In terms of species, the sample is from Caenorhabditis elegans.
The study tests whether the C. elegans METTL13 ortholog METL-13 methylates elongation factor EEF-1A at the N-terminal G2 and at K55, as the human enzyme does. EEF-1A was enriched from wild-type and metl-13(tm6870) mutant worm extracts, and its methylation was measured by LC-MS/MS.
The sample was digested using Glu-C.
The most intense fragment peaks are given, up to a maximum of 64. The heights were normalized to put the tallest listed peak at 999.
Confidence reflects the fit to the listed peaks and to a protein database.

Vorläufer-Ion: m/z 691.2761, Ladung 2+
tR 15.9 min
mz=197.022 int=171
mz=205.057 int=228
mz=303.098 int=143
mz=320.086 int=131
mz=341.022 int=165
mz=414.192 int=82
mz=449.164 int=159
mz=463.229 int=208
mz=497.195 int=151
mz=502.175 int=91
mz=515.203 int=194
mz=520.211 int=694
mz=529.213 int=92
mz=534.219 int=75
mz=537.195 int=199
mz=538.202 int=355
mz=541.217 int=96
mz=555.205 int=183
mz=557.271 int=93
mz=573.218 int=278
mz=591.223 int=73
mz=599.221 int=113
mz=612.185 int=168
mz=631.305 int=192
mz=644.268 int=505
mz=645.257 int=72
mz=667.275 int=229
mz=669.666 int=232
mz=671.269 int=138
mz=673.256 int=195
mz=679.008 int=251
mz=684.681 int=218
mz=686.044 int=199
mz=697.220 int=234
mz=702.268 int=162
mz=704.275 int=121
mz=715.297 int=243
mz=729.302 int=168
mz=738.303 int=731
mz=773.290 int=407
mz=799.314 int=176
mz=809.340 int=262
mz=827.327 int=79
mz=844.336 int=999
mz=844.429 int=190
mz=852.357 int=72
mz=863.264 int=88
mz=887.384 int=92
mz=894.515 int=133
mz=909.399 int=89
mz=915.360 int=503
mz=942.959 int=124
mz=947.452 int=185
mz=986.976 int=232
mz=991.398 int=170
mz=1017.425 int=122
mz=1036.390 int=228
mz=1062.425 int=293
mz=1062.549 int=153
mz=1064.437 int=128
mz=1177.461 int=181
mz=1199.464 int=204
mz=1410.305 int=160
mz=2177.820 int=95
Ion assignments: 844.336: b9; 738.303: y7; 520.211: y5-H2O; 915.360: b10; 1062.425: b11; 573.218: b6; 809.340: y8; 715.297: b8; 555.205: b6-H2O; 1177.461: b12; 449.164: y4-H2O; 887.384: a10
Proposed peptide: AAADEDAAEAFDGE
Conf.: firm
Chemical formula: C56H80N14O27 | Calculated monoisotopic mass: 1380.5317 Da | Precursor error: +4.3 ppm | Explained intensity: 34% | Bond coverage: 7 of 13 | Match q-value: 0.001 | Protein's organism: Caenorhabditis elegans